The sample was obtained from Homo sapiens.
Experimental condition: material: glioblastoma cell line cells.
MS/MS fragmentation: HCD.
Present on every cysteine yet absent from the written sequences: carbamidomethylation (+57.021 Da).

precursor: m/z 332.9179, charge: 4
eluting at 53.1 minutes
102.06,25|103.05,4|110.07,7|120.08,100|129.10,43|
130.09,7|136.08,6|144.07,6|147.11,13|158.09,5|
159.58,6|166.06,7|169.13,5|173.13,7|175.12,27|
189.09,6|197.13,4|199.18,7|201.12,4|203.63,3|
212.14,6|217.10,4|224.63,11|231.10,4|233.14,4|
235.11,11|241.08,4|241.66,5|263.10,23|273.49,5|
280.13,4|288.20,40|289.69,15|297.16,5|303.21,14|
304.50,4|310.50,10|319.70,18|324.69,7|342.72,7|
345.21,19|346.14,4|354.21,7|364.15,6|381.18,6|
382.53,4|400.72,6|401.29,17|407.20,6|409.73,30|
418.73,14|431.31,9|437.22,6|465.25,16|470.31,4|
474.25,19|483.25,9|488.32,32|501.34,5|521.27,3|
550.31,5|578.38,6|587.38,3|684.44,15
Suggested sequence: FDTEEEFKKR - almost certain, 99%
PTMs: none
Elemental formula: C59H89N15O20
Theoretical neutral mass: 1327.6408 Da
Cleavages seen: 8 of 9
Order not shown by the fragments: F1-D2
Fragment annotation: 175.12 (y1), 303.21 (y2), 431.31 (y3), 578.38 (y4), 289.69 (y4++), 354.21 (y5++), 418.73 (y6++), 483.25 (y7++), 263.10 (b2), 364.15 (b3), 158.09 (y1-NH3), 345.21 (y5-H2O++), 409.73 (y6-H2O++), 474.25 (y7-H2O++), 346.14 (b3-H2O), 235.11 (a2), 231.10 (internal TE), 102.06 (immonium E), 120.08 (immonium F)